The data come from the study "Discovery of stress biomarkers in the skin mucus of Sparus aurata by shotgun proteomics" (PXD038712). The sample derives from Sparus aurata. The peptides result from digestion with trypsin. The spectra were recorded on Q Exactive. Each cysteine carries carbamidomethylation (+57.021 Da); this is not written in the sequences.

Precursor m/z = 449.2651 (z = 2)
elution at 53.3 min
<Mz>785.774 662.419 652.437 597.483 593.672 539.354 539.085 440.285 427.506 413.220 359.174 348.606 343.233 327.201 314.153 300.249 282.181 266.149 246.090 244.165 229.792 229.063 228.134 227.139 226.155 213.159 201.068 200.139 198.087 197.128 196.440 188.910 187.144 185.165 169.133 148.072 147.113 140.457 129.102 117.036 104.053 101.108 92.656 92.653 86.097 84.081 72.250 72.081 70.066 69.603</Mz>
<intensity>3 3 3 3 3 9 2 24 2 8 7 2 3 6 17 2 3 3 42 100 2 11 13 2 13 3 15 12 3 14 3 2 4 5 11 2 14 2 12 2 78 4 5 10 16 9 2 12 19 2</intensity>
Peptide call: MNIVPVPK
Confidence in the match: very high
Formula: C41H72N10O10S | Calculated monoisotopic mass: 896.5154 Da | Error: +0.3 ppm | Backbone bonds with an ion: 6 of 7 | From protein: Scinderin like a (scinla, A0A671V506) | Residues: 26-33 | Observed mass: 896.516 Da | Order taken from the database: M1-N2
Assigned peaks:
244.165 → y2+
104.053 → imm. M
246.090 → b2+
440.285 → y4+
70.066 → imm. P
86.097 → imm. L/I
197.128 → internal VP
147.113 → y1+
226.155 → y2-H2O+
228.134 → internal NI
129.102 → y1-H2O+
200.139 → internal NI-CO
72.081 → imm. V
169.133 → internal VP-CO
229.063 → b2-NH3+
84.081 → imm. K-NH3
539.354 → y5+
359.174 → b3+
327.201 → internal NIV
185.165 → internal IV-CO
101.108 → imm. K
343.233 → y3+
213.159 → internal IV
652.437 → y6+
227.139 → y2-NH3+